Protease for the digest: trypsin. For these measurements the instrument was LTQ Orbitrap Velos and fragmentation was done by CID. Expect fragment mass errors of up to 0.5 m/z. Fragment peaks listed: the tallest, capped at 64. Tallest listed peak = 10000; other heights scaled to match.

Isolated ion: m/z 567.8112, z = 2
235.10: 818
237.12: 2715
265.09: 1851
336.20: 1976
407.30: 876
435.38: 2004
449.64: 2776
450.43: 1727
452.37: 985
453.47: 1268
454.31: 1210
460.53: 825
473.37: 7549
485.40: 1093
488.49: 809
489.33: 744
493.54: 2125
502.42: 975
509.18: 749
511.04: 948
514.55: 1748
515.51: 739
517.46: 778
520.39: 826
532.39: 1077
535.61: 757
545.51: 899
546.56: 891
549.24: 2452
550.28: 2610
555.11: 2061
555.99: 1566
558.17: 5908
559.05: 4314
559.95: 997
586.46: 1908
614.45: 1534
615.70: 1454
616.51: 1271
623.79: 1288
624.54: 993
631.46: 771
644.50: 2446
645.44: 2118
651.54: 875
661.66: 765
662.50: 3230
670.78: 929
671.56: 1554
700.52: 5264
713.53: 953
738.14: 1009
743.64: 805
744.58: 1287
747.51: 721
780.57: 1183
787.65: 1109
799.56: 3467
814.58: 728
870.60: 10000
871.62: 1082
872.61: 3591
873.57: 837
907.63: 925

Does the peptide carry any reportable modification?
No reportable modification.

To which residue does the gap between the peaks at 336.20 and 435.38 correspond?
A difference of 99.18 is observed; it matches valine (V), residue mass 99.07.

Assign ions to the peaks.
870.60 is y8 | 473.37 is y4 | 700.52 is y6 | 799.56 is y7 | 662.50 is b6 | 237.12 is a2 | 644.50 is b6-H2O | 435.38 is b4 | 336.20 is b3 | 586.46 is y5 | 265.09 is b2 | 871.62 is y8 isotope | 407.30 is a4 | 517.46 is y9 2+

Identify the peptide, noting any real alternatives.
TYAVNLPTQK
Assignment confidence: confident

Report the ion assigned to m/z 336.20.
mz=336.20; ion=b3; description=the first 3 residues (TYA), charge 1+

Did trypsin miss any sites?
There are none.

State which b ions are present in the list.
b2, b3, b4 and b6.